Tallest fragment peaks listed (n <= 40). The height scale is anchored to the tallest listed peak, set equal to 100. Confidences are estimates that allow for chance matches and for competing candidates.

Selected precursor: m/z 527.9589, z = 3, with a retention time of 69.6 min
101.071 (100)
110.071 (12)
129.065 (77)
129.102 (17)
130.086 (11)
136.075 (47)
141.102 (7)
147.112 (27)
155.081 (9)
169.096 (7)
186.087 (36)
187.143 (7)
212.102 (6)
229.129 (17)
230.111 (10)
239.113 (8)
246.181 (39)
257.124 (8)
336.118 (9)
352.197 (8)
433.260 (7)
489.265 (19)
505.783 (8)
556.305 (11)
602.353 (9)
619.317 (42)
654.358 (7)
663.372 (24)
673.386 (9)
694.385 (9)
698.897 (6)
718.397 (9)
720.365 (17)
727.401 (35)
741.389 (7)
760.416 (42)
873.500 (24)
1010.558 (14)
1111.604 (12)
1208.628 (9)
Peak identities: a2 at 101.071; imm H at 110.071; b2 at 129.065; y1-18 at 129.102; y1-17 at 130.086; y1 at 147.112; b3 at 186.087; GAT-18 internal at 212.102; a4 at 229.129; GAT internal at 230.111; b4-18 at 239.113; y2 at 246.181; b4 at 257.124; LTH internal at 352.197; y5 at 489.265; y10^2+ at 505.783; y11^2+ at 556.305; y6 at 602.353; y13^2+ at 663.372; y7 at 673.386; y14^2+ at 698.897; y15-18^2+ at 718.397; y15^2+ at 727.401; y8 at 760.416; y9 at 873.500; y10 at 1010.558; y11 at 1111.604
Hits:
1. GAGATLTHISAIGADVK, 99%
Mods: none
Formula: C68H116N20O23
Theoretical neutral mass: 1580.8522 Da
Share of listed intensity explained: 76%
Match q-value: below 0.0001
Source protein: NADH-ubiquinone oxidoreductase subunit (RL0329, Q1MMI3)
Residues the ladder does not order: G1-A2, T5-L6, G13-D15

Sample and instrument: The protein sample was treated with trypsin for digestion. Instrument = Orbitrap Exploris 480; fragmentation = HCD.